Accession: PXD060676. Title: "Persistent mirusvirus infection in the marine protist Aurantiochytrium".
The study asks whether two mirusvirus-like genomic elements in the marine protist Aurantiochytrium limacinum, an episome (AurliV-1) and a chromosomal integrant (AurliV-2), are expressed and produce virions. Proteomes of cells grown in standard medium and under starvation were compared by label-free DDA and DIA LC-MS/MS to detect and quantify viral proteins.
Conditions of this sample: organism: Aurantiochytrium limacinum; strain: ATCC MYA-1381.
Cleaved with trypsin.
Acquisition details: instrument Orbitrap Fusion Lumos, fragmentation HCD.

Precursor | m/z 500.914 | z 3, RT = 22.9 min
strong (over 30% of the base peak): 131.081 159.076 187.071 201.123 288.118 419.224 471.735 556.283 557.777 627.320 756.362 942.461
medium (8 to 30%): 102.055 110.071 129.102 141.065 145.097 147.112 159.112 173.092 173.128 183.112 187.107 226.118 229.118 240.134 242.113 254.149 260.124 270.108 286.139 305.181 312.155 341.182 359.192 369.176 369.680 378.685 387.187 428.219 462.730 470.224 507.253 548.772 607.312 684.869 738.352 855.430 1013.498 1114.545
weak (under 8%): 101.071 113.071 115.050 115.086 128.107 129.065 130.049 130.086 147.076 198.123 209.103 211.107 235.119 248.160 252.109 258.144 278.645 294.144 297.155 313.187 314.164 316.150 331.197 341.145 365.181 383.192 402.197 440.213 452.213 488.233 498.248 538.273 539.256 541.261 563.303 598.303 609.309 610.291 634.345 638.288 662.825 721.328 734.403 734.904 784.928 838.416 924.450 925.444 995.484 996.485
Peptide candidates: unassigned
Precursor neutral mass: 1499.720 Da